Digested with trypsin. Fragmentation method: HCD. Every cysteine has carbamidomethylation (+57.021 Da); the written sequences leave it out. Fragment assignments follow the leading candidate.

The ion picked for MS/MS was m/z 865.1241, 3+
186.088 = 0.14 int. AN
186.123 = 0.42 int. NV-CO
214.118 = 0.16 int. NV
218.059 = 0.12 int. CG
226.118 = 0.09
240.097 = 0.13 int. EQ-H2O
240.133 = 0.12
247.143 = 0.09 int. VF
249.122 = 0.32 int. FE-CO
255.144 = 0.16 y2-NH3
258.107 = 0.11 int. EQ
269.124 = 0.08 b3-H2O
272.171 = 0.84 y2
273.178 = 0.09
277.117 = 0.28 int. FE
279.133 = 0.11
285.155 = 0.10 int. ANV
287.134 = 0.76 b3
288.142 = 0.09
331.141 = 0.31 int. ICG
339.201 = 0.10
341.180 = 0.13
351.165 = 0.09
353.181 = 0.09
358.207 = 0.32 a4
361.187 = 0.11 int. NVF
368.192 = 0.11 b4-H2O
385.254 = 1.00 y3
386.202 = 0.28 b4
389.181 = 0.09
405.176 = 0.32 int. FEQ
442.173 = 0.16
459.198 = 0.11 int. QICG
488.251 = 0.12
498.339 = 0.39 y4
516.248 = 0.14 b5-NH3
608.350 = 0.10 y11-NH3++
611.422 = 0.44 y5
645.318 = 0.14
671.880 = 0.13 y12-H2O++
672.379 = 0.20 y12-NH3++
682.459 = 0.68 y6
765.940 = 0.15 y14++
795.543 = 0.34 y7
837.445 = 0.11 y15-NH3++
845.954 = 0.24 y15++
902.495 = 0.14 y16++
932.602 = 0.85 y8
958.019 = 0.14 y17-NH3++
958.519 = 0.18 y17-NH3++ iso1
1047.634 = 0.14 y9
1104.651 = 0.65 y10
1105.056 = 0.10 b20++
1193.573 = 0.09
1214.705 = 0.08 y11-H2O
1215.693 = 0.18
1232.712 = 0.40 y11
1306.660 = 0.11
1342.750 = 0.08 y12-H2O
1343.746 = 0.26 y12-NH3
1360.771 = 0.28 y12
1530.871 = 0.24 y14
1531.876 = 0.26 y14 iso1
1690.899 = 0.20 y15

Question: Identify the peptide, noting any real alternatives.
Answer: TANVFEQICGLQQGDHLALILPR
Match probability: 0.99

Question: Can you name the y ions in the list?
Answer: y2, y3, y4, y5, y6, y7, y8, y9, y10, y11, y12, y14, y15 and y16.

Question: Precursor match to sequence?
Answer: The deviation from the calculated m/z of 865.1234 is +0.9 ppm.